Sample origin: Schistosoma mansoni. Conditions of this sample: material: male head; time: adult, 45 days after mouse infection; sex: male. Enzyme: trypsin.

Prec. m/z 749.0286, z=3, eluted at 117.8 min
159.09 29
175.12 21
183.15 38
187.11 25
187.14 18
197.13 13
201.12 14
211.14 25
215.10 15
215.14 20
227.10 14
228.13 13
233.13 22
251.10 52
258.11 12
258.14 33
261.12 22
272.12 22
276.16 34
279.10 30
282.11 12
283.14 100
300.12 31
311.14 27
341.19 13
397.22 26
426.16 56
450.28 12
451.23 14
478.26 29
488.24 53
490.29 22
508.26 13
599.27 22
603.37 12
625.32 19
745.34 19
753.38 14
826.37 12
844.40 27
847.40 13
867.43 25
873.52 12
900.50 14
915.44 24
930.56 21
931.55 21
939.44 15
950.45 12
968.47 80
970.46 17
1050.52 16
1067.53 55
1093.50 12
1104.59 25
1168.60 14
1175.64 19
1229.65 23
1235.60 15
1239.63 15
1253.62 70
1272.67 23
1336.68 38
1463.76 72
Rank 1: FYDVGAEPIWVTNQFHGHK
Match probability: 99%
PTMs: none
Molecular formula: C106H145N27O28
Error: -5.0 ppm
Share of listed intensity explained: 40%
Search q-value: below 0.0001
Measured neutral mass: 2244.064 Da
Annotated peaks: 341.19 -> y3 +GHK, 625.32 -> y5 +FH, 753.38 -> y6 +Q, 867.43 -> y7 +N, 968.47 -> y8 +T, 1067.53 -> y9 +V, 1253.62 -> y10 +W, 1463.76 -> y12 +PI, 311.14 -> b2 +FY, 426.16 -> b3 +D, 950.45 -> y8-H2O, 1050.52 -> y9-NH3, 1235.60 -> y10-H2O, 283.14 -> a2, 258.11 -> internal GAE, 272.12 -> internal DVG, 397.22 -> internal PIW, 159.09 -> immonium W
Likely co-fragmented peptide: LNLHPLLEPSDVAVEQPDEK (3+), giving 228.13 -> b2, 276.16 -> y2, 488.24 -> y4, 745.34 -> y6, 844.40 -> y7, 915.44 -> y8, 1229.65 -> b11